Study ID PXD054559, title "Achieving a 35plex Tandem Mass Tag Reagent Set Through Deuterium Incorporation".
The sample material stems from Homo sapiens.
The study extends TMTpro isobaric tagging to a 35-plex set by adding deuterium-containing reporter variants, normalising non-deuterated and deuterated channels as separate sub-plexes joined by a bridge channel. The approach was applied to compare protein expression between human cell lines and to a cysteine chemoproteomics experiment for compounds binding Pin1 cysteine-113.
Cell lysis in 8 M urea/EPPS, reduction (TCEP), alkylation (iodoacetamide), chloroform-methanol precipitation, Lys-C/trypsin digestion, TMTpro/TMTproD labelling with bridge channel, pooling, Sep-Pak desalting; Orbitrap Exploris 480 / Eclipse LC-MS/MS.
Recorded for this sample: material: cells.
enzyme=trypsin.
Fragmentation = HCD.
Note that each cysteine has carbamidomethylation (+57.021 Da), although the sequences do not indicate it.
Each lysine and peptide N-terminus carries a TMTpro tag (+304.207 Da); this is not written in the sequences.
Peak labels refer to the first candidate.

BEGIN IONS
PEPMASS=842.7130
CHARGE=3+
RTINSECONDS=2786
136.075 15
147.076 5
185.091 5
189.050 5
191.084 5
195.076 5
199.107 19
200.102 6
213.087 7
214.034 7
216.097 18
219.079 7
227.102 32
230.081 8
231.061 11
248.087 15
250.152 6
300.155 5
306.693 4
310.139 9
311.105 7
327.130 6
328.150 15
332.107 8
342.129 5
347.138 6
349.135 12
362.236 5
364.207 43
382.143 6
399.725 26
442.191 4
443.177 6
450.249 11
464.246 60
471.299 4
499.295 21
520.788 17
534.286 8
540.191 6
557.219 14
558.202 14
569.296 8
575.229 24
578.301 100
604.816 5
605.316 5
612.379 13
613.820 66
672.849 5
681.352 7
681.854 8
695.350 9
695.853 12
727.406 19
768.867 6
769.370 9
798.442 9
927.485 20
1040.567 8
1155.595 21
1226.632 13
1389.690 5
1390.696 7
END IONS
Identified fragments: 248.087 is y2; 349.135 is y3; 575.229 is y5; 362.236 is b1; 499.295 is b2; 250.152 is b2(2+); 612.379 is b3; 306.693 is b3(2+); 727.406 is b4; 364.207 is b4(2+); 798.442 is b5; 399.725 is b5(2+); 927.485 is b6; 464.246 is b6(2+); 1040.567 is b7; 520.788 is b7(2+); 1155.595 is b8; 578.301 is b8(2+); 1226.632 is b9; 613.820 is b9(2+); 1389.690 is b10; 695.350 is b10(2+); 768.867 is b11(2+); 231.061 is y2-17; 332.107 is y3-17; 557.219 is y5-18; 558.202 is y5-17; 569.296 is b8-18(2+); 604.816 is b9-18(2+); 471.299 is a2; 185.091 is int DP-28; 191.084 is int M[+15.9949]A-28; 199.107 is int PE-28; 200.102 is int AQ; 213.087 is int DP; 216.097 is int TN; 219.079 is int M[+15.9949]A; 227.102 is int PE; 300.155 is int LDA; 310.139 is int PET-18; 311.105 is int YM[+15.9949]; 328.150 is int PET; 342.129 is int DPE; 347.138 is int M[+15.9949]AQ; 382.143 is int AYM[+15.9949]; 442.191 is int QTDP; 443.177 is int TDPE; 136.075 is Imm-Y; 605.316 is b9-18(2+) M+1; 695.853 is b10(2+) M+1; 769.370 is b11(2+) M+1; 1390.696 is b10 M+1
Sequence: GHLDAELDAYM[+15.9949]AQTDPETND (prob. 99%)
Modifications: oxidation on M11
Calculated monoisotopic mass: 2525.1189 Da
Bond coverage: 14 of 19
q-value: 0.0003